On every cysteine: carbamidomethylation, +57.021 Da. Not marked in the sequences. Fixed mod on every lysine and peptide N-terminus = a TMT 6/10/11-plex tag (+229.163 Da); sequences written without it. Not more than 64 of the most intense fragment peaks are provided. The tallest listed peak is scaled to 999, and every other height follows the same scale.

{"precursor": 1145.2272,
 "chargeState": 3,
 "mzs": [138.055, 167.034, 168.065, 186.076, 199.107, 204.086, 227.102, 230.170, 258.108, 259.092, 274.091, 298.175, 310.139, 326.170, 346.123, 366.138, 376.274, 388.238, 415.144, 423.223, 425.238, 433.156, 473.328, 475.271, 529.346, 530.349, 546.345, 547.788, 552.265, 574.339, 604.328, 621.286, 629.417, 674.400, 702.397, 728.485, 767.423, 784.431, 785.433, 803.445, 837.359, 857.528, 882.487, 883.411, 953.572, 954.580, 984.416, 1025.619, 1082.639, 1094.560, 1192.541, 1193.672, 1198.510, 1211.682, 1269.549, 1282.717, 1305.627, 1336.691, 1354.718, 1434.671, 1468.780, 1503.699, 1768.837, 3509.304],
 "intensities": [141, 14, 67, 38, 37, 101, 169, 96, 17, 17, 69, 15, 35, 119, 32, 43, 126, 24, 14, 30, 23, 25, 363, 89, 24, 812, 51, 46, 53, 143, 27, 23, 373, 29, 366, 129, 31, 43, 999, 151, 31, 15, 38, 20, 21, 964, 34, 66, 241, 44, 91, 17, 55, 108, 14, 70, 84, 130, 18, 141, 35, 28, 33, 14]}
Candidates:
* TGSVQT[Phospho]PPDLESSEEVDAAEGAPEVVGPK, probability 0.99
Modified residues: phosphorylation on T6
Error: +0.2 ppm
Intensity explained: 86%
Bond coverage: 21 of 28
Protein: Protein ITPRID2 (ITPRID2, P28290)
Neutral mass: 3432.660 Da
Order taken from the database: T1-G2, P7-D9, S12-E15, D17-A18
Peak assignments: PE-CO internal (199.107); PE internal (227.102); cleaved tag (230.170); DAA internal (258.108); EE internal (259.092); PPD internal (310.139); PDL internal (326.170); SEE internal (346.123); y1 (376.274); b2 (388.238); PPDL internal (423.223); PEVV internal (425.238); ESSE internal (433.156); y2 (473.328); b3 (475.271); y3 (530.349); a4 (546.345); PPDLE internal (552.265); b4 (574.339); y4 (629.417); a5 (674.400); b5 (702.397); y5 (728.485); y14²⁺ (784.431); b6-H3PO4 (785.433); y6 (857.528); b7-H3PO4 (882.487); b6 (883.411); y7 (954.580); y8 (1025.619); y9 (1082.639); b9-H3PO4 (1094.560); b9 (1192.541); y10-H2O (1193.672); y10 (1211.682); y11 (1282.717); b10 (1305.627); b11-H3PO4 (1336.691); b11 (1434.671); y13 (1468.780); b12-H2O (1503.699); b15-H3PO4 (1768.837)

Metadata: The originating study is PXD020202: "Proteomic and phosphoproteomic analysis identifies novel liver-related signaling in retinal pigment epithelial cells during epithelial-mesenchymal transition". Biological source: Homo sapiens. Proteins were digested with trypsin. For these measurements the instrument was Q Exactive. The software merged each recognised isotope cluster into one peak at charge 1.